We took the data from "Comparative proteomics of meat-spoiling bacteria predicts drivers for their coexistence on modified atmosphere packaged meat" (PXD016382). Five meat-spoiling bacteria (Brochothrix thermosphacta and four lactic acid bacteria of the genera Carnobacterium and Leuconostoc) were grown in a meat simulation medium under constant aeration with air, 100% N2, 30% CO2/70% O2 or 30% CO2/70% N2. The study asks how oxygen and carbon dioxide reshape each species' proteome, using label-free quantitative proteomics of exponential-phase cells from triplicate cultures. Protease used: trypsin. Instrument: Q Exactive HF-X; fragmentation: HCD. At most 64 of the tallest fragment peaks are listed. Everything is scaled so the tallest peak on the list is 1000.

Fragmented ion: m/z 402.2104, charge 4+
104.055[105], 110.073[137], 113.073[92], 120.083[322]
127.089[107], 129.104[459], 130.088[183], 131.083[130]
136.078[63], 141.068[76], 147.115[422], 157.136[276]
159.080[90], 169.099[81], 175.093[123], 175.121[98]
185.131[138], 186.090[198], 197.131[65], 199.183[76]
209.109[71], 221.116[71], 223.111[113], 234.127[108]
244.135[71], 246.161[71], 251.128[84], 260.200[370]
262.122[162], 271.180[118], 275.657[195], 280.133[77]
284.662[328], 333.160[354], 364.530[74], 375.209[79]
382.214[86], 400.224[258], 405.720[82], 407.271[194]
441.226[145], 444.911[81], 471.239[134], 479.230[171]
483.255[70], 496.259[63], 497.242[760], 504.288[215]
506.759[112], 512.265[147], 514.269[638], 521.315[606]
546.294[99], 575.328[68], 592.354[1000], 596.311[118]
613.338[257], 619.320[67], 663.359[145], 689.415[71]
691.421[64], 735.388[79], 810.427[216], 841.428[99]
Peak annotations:
* 175.121 = y1 +R
* 441.226 = y3 +HE
* 221.116 = y3²⁺
* 512.265 = y4 +A
* 841.428 = y7 +SEL
* 546.294 = y9²⁺ +HI
* 364.530 = y9³⁺
* 444.911 = y12³⁺ +GLA
* 483.255 = y13³⁺ +D
* 159.080 = b2 +GT
* 141.068 = b2-H2O
* 497.242 = b6-H2O
* 131.083 = a2
* 110.073 = immonium H
Rank 1: GTDGLAHISELAHER, 0.99
Elemental formula: C67H108N22O24
Error: +13.6 ppm
Matched intensity: 18%
Protein's organism: Brochothrix thermosphacta
Probable second peptide in the scan: KAAENVANFLK (3+, m/z 402.23): y1 147.115, y2 260.200, b3 271.180, b4 400.224, y3 407.271, b5 514.269, y4 521.315, y5 592.354, b6 613.338, y6 691.421